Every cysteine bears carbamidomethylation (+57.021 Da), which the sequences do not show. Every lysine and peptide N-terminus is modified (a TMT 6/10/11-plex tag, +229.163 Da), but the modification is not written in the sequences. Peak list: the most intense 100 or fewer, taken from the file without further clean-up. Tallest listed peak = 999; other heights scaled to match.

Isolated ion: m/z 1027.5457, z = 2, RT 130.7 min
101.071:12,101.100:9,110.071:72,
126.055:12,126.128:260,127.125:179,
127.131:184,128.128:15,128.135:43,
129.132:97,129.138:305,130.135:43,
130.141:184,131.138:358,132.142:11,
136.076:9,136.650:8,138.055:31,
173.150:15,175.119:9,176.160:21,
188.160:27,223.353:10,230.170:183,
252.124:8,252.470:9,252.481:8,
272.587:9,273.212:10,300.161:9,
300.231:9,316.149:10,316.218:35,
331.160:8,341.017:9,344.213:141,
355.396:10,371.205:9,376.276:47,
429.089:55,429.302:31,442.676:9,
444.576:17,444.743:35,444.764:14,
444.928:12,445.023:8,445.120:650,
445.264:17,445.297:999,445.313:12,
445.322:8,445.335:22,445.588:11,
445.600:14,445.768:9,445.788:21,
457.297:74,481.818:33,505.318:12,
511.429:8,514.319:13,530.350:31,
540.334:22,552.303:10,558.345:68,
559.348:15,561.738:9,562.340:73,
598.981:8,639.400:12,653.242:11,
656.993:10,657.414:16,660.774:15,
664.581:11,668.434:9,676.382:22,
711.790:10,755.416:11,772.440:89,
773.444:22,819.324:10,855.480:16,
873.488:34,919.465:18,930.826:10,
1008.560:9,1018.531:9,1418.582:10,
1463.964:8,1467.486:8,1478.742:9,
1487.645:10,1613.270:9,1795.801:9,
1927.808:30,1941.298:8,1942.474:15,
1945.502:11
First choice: NLTVDTYVNENGEK - 99%
Modifications: only the fixed ones; Calculated monoisotopic mass: 2053.0733 Da; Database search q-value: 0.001; From protein: Protein-glutamine gamma-glutamyltransferase 4 (TGM4, P49221); Residues: 301-314; Organism: Homo sapiens; Residues the ladder does not order: N9-E10
Interpreted peaks: y1+ +K at 376.276; y2+ +E at 505.318; y3+ +G at 562.340; y4+ +N at 676.382; y6+ +NE at 919.465; y7+ +V at 1018.531; b1+ +N at 344.213; b2+ +L at 457.297; b3+ +T at 558.345; b4+ +V at 657.414; b5+ +D at 772.440; b6+ +T at 873.488; y11-H2O+ at 1478.742; b3-H2O+ at 540.334; b4-H2O+ at 639.400; b5-NH3+ at 755.416; b6-H2O+ at 855.480; a1+ at 316.218; a2+ at 429.302; a3+ at 530.350; int(TVD) at 316.149; immonium Y at 136.076; whole tag at 230.170; tag reporter at 126.128; tag reporter at 127.125; tag reporter at 127.131; tag reporter at 128.128; tag reporter at 128.135; tag reporter at 129.132; tag reporter at 129.138; tag reporter at 130.135; tag reporter at 130.141; tag reporter at 131.138; tag reporter isotope at 132.142; b3+ isotope at 559.348; b5+ isotope at 773.444

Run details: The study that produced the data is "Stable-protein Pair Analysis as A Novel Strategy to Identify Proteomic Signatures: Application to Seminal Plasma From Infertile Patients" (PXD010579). The sample was sourced from Homo sapiens. The sample: material: seminal plasma. Proteins were subjected to digestion with trypsin. Data were collected with HCD fragmentation on LTQ Orbitrap Velos.